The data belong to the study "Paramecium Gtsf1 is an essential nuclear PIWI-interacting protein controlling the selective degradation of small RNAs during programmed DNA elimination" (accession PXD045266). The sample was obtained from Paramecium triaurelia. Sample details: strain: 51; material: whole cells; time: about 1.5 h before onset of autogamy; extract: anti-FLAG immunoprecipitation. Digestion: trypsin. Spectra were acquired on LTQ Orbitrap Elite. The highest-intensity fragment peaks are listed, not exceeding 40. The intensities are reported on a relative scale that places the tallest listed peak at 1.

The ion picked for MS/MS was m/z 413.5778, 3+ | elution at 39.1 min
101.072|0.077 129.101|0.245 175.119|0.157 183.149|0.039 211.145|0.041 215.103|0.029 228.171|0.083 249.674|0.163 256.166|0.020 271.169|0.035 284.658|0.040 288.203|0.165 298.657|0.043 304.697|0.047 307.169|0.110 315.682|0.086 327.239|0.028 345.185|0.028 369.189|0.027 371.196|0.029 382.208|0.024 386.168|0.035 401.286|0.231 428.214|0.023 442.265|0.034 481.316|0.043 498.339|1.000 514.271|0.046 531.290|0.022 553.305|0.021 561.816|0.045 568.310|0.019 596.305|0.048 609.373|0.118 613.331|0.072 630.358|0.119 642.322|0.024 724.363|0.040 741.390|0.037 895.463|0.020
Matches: {"VKVDGNQPLIR": 0.98}
Mods: none
Chemical formula: C54H95N17O16
Error: -2.2 ppm
Intensity explained: 75%
Order taken from the database: V1-K2, G5-N6
Peaks accounted for:
101.072: immonium Q
175.119: y1
211.145: b2-NH3
215.103: int VD
228.171: b2
249.674: y4++
288.203: y2
298.657: b6-NH3++
307.169: b6++
327.239: b3
371.196: b7++
386.168: int VDGN
401.286: y3
442.265: b4
481.316: y4-NH3
498.339: y4
561.816: y10-NH3++
596.305: b6-NH3
609.373: y5-NH3
613.331: b6
724.363: b7-NH3
741.390: b7
895.463: y8-NH3